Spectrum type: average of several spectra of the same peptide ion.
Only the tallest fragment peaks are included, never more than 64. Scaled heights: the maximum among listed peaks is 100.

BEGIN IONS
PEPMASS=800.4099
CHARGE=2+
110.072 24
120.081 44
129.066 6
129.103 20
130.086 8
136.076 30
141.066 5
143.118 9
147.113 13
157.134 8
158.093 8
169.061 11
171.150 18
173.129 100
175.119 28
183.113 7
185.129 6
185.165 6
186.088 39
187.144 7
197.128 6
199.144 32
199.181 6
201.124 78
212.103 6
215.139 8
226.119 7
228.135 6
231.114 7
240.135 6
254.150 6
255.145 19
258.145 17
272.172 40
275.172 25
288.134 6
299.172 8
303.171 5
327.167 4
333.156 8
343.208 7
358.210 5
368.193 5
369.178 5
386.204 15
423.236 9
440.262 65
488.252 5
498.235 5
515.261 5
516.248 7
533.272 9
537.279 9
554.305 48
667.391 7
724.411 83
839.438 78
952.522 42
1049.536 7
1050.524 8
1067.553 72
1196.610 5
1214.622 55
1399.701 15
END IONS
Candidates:
  SLGQFN[Deamidated]LDGINPAPR (99%)
Modified residues: deamidation on N6
Intensity explained: 77%
Bond coverage: 13 of 14
Protein's organism: Escherichia coli
Order not shown by the fragments: S1-L2
Explained peaks:
120.081,imm F
158.093,y1-NH3
173.129,a2
175.119,y1
183.113,b2-H2O
186.088,int GQ
201.124,b2
212.103,int NP
228.135,int IN
240.135,b3-H2O
255.145,y2-NH3
258.145,b3
272.172,y2
299.172,int LGQ
333.156,int GQF
343.208,y3
358.210,a4
368.193,b4-H2O
369.178,b4-NH3
386.204,b4
423.236,y4-NH3
440.262,y4
515.261,b5-H2O
516.248,b5-NH3
533.272,b5
537.279,y5-NH3
554.305,y5
667.391,y6
724.411,y7
839.438,y8
952.522,y9
1049.536,y10-H2O
1050.524,y10-NH3
1067.553,y10
1196.610,y11-H2O
1214.622,y11
1399.701,y13

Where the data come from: The material is from Escherichia coli. Frag. method: HCD.